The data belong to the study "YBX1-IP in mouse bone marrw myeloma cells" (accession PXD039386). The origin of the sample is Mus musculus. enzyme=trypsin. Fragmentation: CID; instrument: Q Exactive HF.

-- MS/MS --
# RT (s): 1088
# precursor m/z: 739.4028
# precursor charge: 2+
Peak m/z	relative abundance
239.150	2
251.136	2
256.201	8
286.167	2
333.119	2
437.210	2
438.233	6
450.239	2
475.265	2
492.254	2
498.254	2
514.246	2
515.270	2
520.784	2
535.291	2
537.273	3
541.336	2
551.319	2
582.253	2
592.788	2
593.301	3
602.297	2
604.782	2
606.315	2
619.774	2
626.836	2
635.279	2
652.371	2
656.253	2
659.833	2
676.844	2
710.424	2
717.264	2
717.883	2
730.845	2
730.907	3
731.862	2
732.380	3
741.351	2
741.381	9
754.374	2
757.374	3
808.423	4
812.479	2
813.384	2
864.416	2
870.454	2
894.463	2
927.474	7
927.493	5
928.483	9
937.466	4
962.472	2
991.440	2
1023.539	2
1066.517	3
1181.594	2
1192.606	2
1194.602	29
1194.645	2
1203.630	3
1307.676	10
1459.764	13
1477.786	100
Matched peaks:
y3 +YQK: 438.233
y4 +L: 551.319
y6 +QE: 808.423
y7 +E: 937.466
y8 +E: 1066.517
y9 +K: 1194.602
y10 +L: 1307.676
b4: 541.336
b7 +EQE: 927.474
b8²⁺ +L: 520.784
b9 +Y: 1203.630
b5-H2O: 652.371
b8-NH3: 1023.539
a2: 256.201
precursor: 1477.786
Proposed peptide: [+57.0215]-ILKEEQELYQK
Reliability: 0.85
PTMs: carbamidomethylation on the N-terminus
Calculated monoisotopic mass: 1476.7824 Da
Organism: Mus musculus
Observed mass: 1476.791 Da